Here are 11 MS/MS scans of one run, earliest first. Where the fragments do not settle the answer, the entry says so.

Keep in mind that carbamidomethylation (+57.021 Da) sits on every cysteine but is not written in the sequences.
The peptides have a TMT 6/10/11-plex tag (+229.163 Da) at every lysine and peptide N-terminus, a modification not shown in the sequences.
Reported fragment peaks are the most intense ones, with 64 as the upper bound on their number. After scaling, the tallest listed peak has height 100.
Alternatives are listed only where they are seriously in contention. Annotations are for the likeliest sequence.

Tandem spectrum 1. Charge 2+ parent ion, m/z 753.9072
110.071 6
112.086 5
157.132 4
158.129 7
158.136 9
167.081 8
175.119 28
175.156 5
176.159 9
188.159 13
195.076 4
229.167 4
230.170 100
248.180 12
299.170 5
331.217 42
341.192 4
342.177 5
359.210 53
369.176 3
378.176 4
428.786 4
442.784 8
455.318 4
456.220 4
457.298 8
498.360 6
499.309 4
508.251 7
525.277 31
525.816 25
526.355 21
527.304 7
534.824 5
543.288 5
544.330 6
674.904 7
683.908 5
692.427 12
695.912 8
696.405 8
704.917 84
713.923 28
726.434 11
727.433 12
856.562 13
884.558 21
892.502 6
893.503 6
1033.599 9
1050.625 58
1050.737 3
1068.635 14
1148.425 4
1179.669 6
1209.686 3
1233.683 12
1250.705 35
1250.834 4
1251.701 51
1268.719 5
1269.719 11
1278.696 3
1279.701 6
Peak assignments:
| m/z | ion |
|---|---|
| 175.119 | y1 |
| 359.210 | b1 |
| 527.304 | b3 |
| 884.558 | b4 |
| 442.784 | b4++ |
| 1068.635 | b6 |
| 534.824 | b6++ |
| 341.192 | y3-H3PO4 |
| 525.277 | y5-H3PO4 |
| 1050.625 | b6-H2O |
| 525.816 | b6-H2O++ |
| 331.217 | a1 |
| 499.309 | a3 |
| 856.562 | a4 |
| 704.917 | p-H3PO4++ |
| 455.318 | internal-KP |
| 526.355 | internal-PAK |
| 112.086 | immonium R-NH3 |
| 230.170 | intact tag |
Possible peptides: {"EPAKPSPS[Phospho]R": "strong, 95%"}

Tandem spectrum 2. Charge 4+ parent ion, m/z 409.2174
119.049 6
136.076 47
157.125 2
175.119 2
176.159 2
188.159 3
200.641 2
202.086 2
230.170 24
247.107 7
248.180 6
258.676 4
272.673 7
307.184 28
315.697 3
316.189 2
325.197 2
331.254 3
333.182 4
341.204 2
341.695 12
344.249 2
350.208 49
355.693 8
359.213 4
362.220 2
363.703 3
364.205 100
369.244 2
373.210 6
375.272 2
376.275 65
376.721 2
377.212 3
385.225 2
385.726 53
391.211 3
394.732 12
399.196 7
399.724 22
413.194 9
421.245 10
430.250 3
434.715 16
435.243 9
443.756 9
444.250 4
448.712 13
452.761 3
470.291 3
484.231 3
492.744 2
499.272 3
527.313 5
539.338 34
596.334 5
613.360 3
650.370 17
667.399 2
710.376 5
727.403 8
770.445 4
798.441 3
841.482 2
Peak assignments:
| m/z | ion |
|---|---|
| 376.275 | y1 |
| 539.338 | y2 |
| 667.399 | y3 |
| 272.673 | b3++ |
| 413.194 | b5++ |
| 448.712 | b6++ |
| 484.231 | b7++ |
| 650.370 | y3-NH3 |
| 470.291 | b2-NH3 |
| 527.313 | b3-NH3 |
| 613.360 | b4-H3PO4 |
| 307.184 | b4-H3PO4++ |
| 727.403 | b5-H3PO4 |
| 364.205 | b5-H3PO4++ |
| 798.441 | b6-H3PO4 |
| 399.724 | b6-H3PO4++ |
| 435.243 | b7-H3PO4++ |
| 499.272 | b8-H3PO4++ |
| 136.076 | immonium Y |
| 230.170 | intact tag |
Possible peptides: {"RTGS[Phospho]NAAQYK": "very strong, 99%"}

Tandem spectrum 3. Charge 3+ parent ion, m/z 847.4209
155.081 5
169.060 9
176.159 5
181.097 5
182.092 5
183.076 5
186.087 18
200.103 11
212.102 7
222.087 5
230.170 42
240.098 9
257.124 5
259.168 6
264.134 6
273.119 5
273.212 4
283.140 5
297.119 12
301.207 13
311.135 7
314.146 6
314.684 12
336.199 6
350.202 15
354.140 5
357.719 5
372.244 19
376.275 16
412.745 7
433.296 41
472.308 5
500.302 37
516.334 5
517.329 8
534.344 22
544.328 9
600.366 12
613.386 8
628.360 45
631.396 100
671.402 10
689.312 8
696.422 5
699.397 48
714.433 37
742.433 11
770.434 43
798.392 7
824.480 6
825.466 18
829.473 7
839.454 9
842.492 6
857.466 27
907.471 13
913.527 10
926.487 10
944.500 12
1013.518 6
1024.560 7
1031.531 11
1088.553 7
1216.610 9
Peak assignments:
| m/z | ion |
|---|---|
| 376.275 | y1 |
| 433.296 | y2 |
| 534.344 | y3 |
| 631.396 | y4 |
| 301.207 | b1 |
| 372.244 | b2 |
| 500.302 | b3 |
| 628.360 | b4 |
| 699.397 | b5 |
| 770.434 | b6 |
| 857.466 | b7 |
| 944.500 | b8 |
| 1031.531 | b9 |
| 1088.553 | b10 |
| 1216.610 | b11 |
| 516.334 | y3-H2O |
| 613.386 | y4-H2O |
| 714.433 | y5-H3PO4 |
| 357.719 | y5-H3PO4++ |
| 842.492 | y6-H3PO4 |
| 913.527 | y7-H3PO4 |
| 839.454 | b7-H2O |
| 926.487 | b8-H2O |
| 1013.518 | b9-H2O |
| 273.212 | a1 |
| 472.308 | a3 |
| 600.366 | a4 |
| 671.402 | a5 |
| 829.473 | a7 |
| 186.087 | internal-GQ |
| 200.103 | internal-AQ |
| 257.124 | internal-QQ |
| 273.119 | internal-SGQ |
| 314.146 | internal-QGQ |
| 230.170 | intact tag |
Possible peptides: {"AAQQAASSSGQGQQAQT[Phospho]PTGK": "very strong, 99%"}

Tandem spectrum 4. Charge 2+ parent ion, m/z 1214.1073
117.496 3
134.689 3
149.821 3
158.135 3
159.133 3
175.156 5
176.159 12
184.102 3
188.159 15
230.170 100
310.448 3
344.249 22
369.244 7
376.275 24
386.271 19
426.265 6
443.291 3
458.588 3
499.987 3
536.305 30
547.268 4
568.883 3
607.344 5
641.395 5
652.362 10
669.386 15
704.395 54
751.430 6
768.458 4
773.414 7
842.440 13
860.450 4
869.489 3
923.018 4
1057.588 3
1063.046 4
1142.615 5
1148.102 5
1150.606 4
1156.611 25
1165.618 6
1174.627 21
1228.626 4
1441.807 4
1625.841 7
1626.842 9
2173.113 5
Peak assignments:
| m/z | ion |
|---|---|
| 376.275 | y1 |
| 536.305 | y2 |
| 607.344 | y3 |
| 704.395 | y4 |
| 386.271 | b1 |
| 443.291 | b2 |
| 669.386 | b4 |
| 768.458 | b5 |
| 773.414 | y5-H3PO4 |
| 860.450 | y6-H3PO4 |
| 426.265 | b2-NH3 |
| 652.362 | b4-NH3 |
| 751.430 | b5-NH3 |
| 1625.841 | b14-H3PO4 |
| 641.395 | a4 |
| 230.170 | intact tag |
| 1626.842 | b14-H3PO4 iso1 |
Possible peptides: {"RGPEVTSQGVQTSS[Phospho]PACK": "strong, 95%"}

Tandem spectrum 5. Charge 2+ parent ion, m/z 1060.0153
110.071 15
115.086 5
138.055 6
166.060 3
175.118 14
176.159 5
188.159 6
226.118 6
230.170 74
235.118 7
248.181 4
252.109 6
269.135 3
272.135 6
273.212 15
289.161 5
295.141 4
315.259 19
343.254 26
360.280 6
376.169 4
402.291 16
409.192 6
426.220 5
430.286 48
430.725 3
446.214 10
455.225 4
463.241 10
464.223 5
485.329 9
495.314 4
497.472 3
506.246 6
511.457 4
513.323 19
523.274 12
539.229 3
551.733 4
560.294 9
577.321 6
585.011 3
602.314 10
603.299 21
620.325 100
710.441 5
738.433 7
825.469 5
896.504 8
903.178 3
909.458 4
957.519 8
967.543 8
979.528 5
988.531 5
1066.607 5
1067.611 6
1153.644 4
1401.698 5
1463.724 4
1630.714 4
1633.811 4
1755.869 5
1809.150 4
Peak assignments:
| m/z | ion |
|---|---|
| 175.118 | y1 |
| 289.161 | y2 |
| 426.220 | y3 |
| 523.274 | y4 |
| 620.325 | y5 |
| 909.458 | y8 |
| 455.225 | y8++ |
| 343.254 | b1 |
| 430.286 | b2 |
| 577.321 | b3 |
| 272.135 | y2-NH3 |
| 409.192 | y3-NH3 |
| 506.246 | y4-NH3 |
| 603.299 | y5-NH3 |
| 513.323 | b3-CH4SO |
| 738.433 | b5-CH4SO |
| 315.259 | a1 |
| 402.291 | a2 |
| 226.118 | internal-PQ |
| 235.118 | internal-PH |
| 252.109 | internal-HN |
| 446.214 | internal-PPHN |
| 110.071 | immonium H |
| 230.170 | intact tag |
Possible peptides: {"LSM[Oxidation]PQS[Phospho]AAVSTTPPHNR": "strong, 85%", "LSM[Oxidation]PQSAAVSTT[Phospho]PPHNR": "very weak, 10%"}

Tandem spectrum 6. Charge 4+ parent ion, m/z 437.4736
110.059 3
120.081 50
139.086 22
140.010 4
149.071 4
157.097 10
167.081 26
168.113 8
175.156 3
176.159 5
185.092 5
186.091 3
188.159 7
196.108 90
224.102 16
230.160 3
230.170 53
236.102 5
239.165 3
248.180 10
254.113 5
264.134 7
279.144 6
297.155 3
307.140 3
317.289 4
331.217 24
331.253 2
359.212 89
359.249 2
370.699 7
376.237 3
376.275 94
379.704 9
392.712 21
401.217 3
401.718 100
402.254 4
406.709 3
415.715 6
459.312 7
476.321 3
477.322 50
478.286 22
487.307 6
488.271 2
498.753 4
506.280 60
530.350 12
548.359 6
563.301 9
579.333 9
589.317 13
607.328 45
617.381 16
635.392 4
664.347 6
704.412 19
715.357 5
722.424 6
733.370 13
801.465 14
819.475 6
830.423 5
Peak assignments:
| m/z | ion |
|---|---|
| 376.275 | y1 |
| 477.322 | y2 |
| 239.165 | y2++ |
| 548.359 | y3 |
| 635.392 | y4 |
| 722.424 | y5 |
| 819.475 | y6 |
| 359.212 | b1 |
| 506.280 | b2 |
| 607.328 | b3 |
| 664.347 | b4 |
| 359.249 | y1-NH3 |
| 459.312 | y2-H2O |
| 230.160 | y2-H2O++ |
| 530.350 | y3-H2O |
| 617.381 | y4-H2O |
| 704.412 | y5-H2O |
| 801.465 | y6-H2O |
| 488.271 | b2-H2O |
| 589.317 | b3-H2O |
| 733.370 | b5-H3PO4 |
| 830.423 | b6-H3PO4 |
| 331.217 | a1 |
| 478.286 | a2 |
| 579.333 | a3 |
| 157.097 | internal-PS-CO |
| 167.081 | internal-PS-H2O |
| 185.092 | internal-PS |
| 120.081 | immonium F |
| 230.170 | intact tag |
Possible peptides: {"EFTGS[Phospho]PPSSATK": "very strong, 98%"}

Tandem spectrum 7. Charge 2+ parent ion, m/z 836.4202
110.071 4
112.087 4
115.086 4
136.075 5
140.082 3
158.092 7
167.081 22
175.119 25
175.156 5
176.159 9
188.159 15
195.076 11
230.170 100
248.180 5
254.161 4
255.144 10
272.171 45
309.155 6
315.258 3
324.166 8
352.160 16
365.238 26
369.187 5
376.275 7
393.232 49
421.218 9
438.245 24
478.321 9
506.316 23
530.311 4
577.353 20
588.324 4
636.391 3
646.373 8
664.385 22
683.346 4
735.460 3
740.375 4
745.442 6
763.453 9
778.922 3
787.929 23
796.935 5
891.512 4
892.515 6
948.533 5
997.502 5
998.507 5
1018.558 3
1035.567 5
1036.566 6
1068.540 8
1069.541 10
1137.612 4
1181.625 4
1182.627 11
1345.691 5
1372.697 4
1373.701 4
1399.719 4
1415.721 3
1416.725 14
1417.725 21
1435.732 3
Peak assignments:
| m/z | ion |
|---|---|
| 175.119 | y1 |
| 272.171 | y2 |
| 393.232 | b1 |
| 506.316 | b2 |
| 577.353 | b3 |
| 664.385 | b4 |
| 763.453 | b5 |
| 891.512 | b6 |
| 948.533 | b7 |
| 1035.567 | b8 |
| 158.092 | y1-NH3 |
| 254.161 | y2-H2O |
| 255.144 | y2-NH3 |
| 438.245 | y4-H3PO4 |
| 683.346 | y7-H3PO4 |
| 997.502 | y10-H3PO4 |
| 1068.540 | y11-H3PO4 |
| 1181.625 | y12-H3PO4 |
| 646.373 | b4-H2O |
| 745.442 | b5-H2O |
| 365.238 | a1 |
| 478.321 | a2 |
| 636.391 | a4 |
| 735.460 | a5 |
| 112.087 | immonium R-NH3 |
| 136.075 | immonium Y |
| 230.170 | intact tag |
| 998.507 | y10-H3PO4 iso1 |
| 1036.566 | b8 iso1 |
| 1069.541 | y11-H3PO4 iso1 |
Possible peptides: {"YIASVQGSTPS[Phospho]PR": "very strong, 98%"}

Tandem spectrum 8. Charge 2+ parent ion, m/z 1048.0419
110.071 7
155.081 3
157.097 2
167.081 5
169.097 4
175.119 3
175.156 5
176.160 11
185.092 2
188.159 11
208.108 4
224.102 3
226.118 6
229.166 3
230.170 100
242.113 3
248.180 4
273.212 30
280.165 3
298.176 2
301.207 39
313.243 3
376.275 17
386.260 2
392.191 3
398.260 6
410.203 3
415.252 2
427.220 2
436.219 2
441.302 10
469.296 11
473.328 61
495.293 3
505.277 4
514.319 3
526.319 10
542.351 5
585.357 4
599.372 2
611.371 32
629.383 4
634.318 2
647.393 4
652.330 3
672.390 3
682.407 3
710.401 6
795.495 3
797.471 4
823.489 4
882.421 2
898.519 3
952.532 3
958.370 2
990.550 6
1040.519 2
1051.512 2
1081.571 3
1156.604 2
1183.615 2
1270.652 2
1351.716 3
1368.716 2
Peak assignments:
| m/z | ion |
|---|---|
| 376.275 | y1 |
| 473.328 | y2 |
| 301.207 | b1 |
| 398.260 | b2 |
| 469.296 | b3 |
| 526.319 | b4 |
| 710.401 | b6 |
| 823.489 | b7 |
| 952.532 | b8 |
| 1081.571 | b9 |
| 1368.716 | b12 |
| 542.351 | y3-H3PO4 |
| 629.383 | y4-H3PO4 |
| 273.212 | a1 |
| 441.302 | a3 |
| 682.407 | a6 |
| 795.495 | a7 |
| 155.081 | internal-GP |
| 157.097 | internal-PS-CO |
| 167.081 | internal-PS-H2O |
| 169.097 | internal-PA |
| 185.092 | internal-PS |
| 224.102 | internal-GPS-H2O |
| 226.118 | internal-PAG |
| 242.113 | internal-GPS |
| 280.165 | internal-PSL-H2O |
| 298.176 | internal-PSL |
| 410.203 | internal-PAGPS |
| 427.220 | internal-PSLE |
| 230.170 | intact tag |
Possible peptides: {"APAGPSLEETSVSS[Phospho]PK": "strong, 90%"}

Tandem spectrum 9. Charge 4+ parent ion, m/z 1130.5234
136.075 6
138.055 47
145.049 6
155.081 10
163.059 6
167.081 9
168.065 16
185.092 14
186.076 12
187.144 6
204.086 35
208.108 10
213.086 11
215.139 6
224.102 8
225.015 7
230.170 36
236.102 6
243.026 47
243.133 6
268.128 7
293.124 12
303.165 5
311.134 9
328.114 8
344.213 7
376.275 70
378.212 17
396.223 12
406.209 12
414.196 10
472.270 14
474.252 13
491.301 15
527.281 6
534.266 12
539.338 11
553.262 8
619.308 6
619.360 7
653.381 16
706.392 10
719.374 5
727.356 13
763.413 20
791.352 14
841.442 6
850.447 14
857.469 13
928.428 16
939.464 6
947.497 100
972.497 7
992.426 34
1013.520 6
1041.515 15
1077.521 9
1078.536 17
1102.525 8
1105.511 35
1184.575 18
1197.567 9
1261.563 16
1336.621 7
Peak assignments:
| m/z | ion |
|---|---|
| 376.275 | y1 |
| 491.301 | y2 |
| 619.360 | y3 |
| 706.392 | y4 |
| 763.413 | y5 |
| 850.447 | y6 |
| 947.497 | y7 |
| 474.252 | y7++ |
| 1078.536 | y8 |
| 1336.621 | y10 |
| 344.213 | b1 |
| 472.270 | b2 |
| 619.308 | b3 |
| 791.352 | b5 |
| 992.426 | b7 |
| 1105.511 | b8 |
| 727.356 | b5-CH4SO |
| 928.428 | b7-CH4SO |
| 1041.515 | b8-CH4SO |
| 1261.563 | b10-H3PO4 |
| 1077.521 | a8 |
| 155.081 | internal-PG |
| 167.081 | internal-PS-H2O |
| 185.092 | internal-PS |
| 187.144 | internal-TL-CO |
| 215.139 | internal-TL |
| 243.133 | internal-LE |
| 396.223 | internal-PGLQ |
| 414.196 | internal-QPST |
| 527.281 | internal-PSTQL |
| 230.170 | intact tag |
Possible peptides: {"NQM[Oxidation]GDSNISS[Phospho]PGLQPSTQLSNLGSTETLEEMPSGSQDK": "weak, 55%", "NQM[Oxidation]GDSNIS[Phospho]SPGLQPSTQLSNLGSTETLEEMPSGSQDK": "very weak, 10%", "NQM[Oxidation]GDSNISSPGLQPS[Phospho]TQLSNLGSTETLEEMPSGSQDK": "very weak, 5%"}

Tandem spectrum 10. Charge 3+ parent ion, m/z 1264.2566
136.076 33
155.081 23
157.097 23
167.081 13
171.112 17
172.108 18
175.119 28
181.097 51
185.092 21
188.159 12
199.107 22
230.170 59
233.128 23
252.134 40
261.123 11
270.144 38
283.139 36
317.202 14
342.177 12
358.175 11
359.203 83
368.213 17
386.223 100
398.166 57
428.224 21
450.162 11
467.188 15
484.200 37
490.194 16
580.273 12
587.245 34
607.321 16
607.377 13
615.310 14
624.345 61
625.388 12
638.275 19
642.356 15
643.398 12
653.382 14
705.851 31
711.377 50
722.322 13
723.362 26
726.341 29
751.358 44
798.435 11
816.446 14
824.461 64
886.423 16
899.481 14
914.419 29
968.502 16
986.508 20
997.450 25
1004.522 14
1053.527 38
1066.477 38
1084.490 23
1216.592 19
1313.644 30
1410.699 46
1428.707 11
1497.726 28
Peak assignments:
| m/z | ion |
|---|---|
| 175.119 | y1 |
| 359.203 | y3 |
| 722.322 | y6 |
| 317.202 | b1 |
| 484.200 | b2 |
| 638.275 | b4 |
| 751.358 | b5 |
| 914.419 | b6 |
| 342.177 | y3-NH3 |
| 428.224 | y4-H3PO4 |
| 624.345 | y6-H3PO4 |
| 711.377 | y7-H3PO4 |
| 824.461 | y8-H3PO4 |
| 1053.527 | y11-H3PO4 |
| 1216.592 | y12-H3PO4 |
| 1313.644 | y13-H3PO4 |
| 1410.699 | y14-H3PO4 |
| 705.851 | y14-H3PO4++ |
| 1497.726 | y15-H3PO4 |
| 386.223 | b2-H3PO4 |
| 653.382 | b5-H3PO4 |
| 816.446 | b6-H3PO4 |
| 997.450 | b7-H2O |
| 1004.522 | b8-H3PO4 |
| 1084.490 | b8-H2O |
| 723.362 | a5 |
| 886.423 | a6 |
| 155.081 | internal-PG |
| 157.097 | internal-SP-CO |
| 167.081 | internal-SP-H2O |
| 171.112 | internal-GL |
| 181.097 | internal-PT-H2O |
| 185.092 | internal-SP |
| 199.107 | internal-PT |
| 233.128 | internal-PY-CO |
| 252.134 | internal-PTA-H2O |
| 261.123 | internal-PY |
| 270.144 | internal-PTA |
| 283.139 | internal-PGQ |
| 358.175 | internal-PPY |
| 398.166 | internal-PGQD |
| 490.194 | internal-PYGGD |
| 587.245 | internal-PPYGGD |
| 136.076 | immonium Y |
| 230.170 | intact tag |
Possible peptides: {"SS[Phospho]PGLYTSPGQDSLQPTAVSPPYGGDISPVS[Phospho]PSR": "very strong, 98%"}

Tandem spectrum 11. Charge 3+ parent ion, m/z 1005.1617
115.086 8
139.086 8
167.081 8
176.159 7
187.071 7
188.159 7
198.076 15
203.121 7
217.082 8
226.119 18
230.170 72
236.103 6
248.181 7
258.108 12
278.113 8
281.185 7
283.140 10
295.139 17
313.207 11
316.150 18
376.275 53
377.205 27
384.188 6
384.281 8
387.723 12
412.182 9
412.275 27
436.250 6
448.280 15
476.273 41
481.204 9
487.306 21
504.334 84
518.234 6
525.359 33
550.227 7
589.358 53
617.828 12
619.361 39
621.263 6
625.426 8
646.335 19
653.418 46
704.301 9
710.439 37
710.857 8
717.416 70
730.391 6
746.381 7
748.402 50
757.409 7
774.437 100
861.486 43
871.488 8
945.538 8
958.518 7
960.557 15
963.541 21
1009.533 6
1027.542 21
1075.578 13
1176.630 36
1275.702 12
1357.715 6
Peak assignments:
| m/z | ion |
|---|---|
| 376.275 | y1 |
| 504.334 | y2 |
| 619.361 | y3 |
| 748.402 | y4 |
| 861.486 | y5 |
| 960.557 | y6 |
| 1075.578 | y7 |
| 1176.630 | y8 |
| 1275.702 | y9 |
| 377.205 | b1 |
| 476.273 | b2 |
| 589.358 | b3 |
| 717.416 | b4 |
| 774.437 | b5 |
| 871.488 | b6 |
| 958.518 | b7 |
| 487.306 | y2-NH3 |
| 730.391 | y4-H2O |
| 412.275 | b2-CH4SO |
| 525.359 | b3-CH4SO |
| 653.418 | b4-CH4SO |
| 710.439 | b5-CH4SO |
| 757.409 | b5-NH3 |
| 1027.542 | b8-H3PO4 |
| 448.280 | a2 |
| 187.071 | internal-GE |
| 217.082 | internal-TD |
| 226.119 | internal-PQ |
| 258.108 | internal-GEA |
| 283.140 | internal-QGP |
| 316.150 | internal-VTD |
| 412.182 | internal-PQGE |
| 230.170 | intact tag |
Possible peptides: {"M[Oxidation]VIQGPSS[Phospho]PQGEAMVTDVLEDQK": "strong, 95%"}

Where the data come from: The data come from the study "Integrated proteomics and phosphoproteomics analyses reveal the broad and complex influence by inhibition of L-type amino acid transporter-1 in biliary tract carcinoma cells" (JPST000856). The sample was prepared from Homo sapiens. Conditions of this sample: strain: KKU-100; material: biliary tract cancer cells; extract: IMAC phosphopeptide enrichment. Peptides were produced with trypsin as the protease. Instrument used: Q Exactive.